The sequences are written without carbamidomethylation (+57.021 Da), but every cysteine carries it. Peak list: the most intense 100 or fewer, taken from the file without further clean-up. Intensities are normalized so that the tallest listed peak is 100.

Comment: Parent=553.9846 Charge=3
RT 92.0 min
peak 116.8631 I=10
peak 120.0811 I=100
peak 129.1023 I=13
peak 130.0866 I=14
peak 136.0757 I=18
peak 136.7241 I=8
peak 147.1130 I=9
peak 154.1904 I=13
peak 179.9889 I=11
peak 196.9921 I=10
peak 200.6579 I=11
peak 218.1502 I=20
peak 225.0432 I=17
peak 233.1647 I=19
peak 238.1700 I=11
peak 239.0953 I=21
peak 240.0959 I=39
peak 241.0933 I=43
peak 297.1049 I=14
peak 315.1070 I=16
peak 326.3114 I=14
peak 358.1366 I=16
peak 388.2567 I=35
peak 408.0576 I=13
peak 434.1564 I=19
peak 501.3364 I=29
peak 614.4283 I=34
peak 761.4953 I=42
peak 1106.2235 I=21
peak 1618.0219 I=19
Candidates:
#1 QNDIESVLFLLAVAK, confident
Modified residues: none | Matched intensity: 47% | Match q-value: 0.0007 | Neutral mass: 1658.932 Da | Order not fixed by the main ion series: Q1-D3, I4-L8, A12-V13
Fragment ions: 120.0811 imm(F), 129.1023 y1-H2O, 130.0866 y1-NH3, 147.1130 y1, 218.1502 y2, 358.1366 b3, 388.2567 y4, 501.3364 y5, 614.4283 y6, 761.4953 y7

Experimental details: The protease here was trypsin. For these spectra the fragmentation method was HCD.